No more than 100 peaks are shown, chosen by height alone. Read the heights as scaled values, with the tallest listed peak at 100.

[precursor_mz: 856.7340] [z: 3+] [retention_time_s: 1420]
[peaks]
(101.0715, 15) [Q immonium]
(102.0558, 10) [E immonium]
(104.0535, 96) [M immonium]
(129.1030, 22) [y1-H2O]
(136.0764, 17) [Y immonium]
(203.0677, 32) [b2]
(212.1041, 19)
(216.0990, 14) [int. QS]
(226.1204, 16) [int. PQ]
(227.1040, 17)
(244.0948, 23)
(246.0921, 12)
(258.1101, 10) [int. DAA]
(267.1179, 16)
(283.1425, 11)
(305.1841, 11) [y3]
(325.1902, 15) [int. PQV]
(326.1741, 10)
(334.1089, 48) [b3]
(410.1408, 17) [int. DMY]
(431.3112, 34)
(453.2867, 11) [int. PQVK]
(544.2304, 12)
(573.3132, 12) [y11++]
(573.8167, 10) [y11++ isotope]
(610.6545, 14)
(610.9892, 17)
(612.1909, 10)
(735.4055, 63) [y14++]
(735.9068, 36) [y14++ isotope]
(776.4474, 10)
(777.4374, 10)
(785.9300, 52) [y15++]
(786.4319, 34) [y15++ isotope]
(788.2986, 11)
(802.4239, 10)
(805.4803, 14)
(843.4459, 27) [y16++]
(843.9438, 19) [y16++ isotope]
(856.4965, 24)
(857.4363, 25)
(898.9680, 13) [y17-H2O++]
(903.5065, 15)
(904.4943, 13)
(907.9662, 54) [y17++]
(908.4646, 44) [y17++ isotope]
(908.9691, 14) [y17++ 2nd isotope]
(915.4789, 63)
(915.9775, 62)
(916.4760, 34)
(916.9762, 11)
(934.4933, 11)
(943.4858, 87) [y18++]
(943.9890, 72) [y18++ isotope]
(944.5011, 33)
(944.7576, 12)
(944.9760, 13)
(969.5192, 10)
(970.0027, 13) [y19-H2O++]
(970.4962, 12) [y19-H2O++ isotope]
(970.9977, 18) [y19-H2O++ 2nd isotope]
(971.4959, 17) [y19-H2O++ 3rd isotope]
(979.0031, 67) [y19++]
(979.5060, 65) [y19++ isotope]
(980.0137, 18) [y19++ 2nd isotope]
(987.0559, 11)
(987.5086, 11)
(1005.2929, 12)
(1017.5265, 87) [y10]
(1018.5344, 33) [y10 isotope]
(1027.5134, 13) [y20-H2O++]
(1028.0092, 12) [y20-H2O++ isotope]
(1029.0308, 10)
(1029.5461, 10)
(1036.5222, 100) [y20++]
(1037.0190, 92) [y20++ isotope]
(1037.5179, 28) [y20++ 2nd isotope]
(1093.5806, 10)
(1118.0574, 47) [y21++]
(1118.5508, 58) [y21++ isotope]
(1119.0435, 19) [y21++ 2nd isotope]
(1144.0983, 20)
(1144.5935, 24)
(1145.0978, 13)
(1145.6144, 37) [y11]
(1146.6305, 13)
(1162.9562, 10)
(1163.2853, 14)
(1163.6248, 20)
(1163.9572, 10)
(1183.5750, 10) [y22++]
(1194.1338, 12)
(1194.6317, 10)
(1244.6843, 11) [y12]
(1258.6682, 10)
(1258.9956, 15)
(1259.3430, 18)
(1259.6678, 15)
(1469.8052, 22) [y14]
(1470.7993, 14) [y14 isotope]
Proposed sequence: SDMYDAAEDTPQVKPDGTLTQSAK - 99%
Molecular formula: C107H170N28O43S | Monoisotopic mass: 2567.1697 Da | Error: +4.1 ppm | Explained intensity: 66% | Backbone bonds with an ion: 13 of 23 | Source protein: Uncharacterized protein (C3Y92_04575, A0A4P6HIC2) | Observed mass: 2567.180 Da | Termini: one end was not made by the enzyme | Order not fixed by the main ion series: S1-D2, P11-Q12, P15-Q21, S22-K24

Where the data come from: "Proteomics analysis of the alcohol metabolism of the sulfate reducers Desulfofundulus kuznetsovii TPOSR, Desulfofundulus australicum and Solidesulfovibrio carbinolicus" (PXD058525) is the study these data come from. Sample details: material: cells; genotype: wild type; treatment: electron donor: methanol; dose: 20 mM; medium: sulfate basal medium with cobalt and vitamin B12; time: mid-exponential phase. The protein sample was treated with trypsin for digestion. The measurements used Orbitrap Exploris 480 as the mass spectrometer and HCD for fragmentation.